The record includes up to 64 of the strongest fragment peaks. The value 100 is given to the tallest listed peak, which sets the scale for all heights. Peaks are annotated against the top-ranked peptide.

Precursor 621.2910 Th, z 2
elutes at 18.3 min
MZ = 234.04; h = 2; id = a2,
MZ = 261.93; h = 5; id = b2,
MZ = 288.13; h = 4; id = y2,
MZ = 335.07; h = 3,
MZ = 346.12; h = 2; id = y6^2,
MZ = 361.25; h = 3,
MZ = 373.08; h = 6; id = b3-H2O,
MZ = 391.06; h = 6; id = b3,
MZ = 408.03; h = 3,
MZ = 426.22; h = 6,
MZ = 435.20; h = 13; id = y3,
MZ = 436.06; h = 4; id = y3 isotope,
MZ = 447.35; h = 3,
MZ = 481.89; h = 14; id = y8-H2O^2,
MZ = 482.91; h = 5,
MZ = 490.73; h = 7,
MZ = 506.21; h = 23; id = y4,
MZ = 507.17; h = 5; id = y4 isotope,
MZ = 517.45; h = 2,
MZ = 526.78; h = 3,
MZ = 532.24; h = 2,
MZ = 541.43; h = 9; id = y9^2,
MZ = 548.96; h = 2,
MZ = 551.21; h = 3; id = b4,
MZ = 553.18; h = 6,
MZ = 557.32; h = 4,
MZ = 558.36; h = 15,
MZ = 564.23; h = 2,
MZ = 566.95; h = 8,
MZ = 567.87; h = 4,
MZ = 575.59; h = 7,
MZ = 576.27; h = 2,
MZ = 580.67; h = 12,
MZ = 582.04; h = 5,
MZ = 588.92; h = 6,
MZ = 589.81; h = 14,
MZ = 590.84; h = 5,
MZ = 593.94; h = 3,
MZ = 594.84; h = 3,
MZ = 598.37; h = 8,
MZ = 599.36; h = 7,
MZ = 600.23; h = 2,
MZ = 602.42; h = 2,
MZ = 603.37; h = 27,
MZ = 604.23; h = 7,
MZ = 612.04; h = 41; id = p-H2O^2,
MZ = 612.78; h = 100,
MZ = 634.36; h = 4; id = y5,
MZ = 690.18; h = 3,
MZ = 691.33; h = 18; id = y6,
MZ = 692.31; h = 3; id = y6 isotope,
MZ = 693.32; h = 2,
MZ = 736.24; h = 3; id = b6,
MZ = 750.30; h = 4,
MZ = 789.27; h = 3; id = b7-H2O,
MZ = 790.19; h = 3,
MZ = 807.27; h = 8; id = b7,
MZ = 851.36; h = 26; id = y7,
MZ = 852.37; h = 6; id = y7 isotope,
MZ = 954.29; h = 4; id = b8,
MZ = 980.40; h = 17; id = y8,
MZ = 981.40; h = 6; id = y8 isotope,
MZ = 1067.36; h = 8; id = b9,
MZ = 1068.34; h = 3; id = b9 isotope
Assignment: C(cam)TEC(cam)GKAFIR
Certainty: very high
Modified residues: carbamidomethylation on C1 and carbamidomethylation on C4
Molecular formula: C51H84N16O16S2
Monoisotopic mass: 1240.5693 Da
Mass error: -1.5 ppm
Intensity explained: 45%
Bond coverage: 9 of 9
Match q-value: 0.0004

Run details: Conditions of this sample: run type: standard; material: synthetic tryptic peptide pool. Instrument: Orbitrap Fusion ETD, CID. Fragments were measured at unit resolution, so match them within 0.5 m/z. Source: synthetic peptides.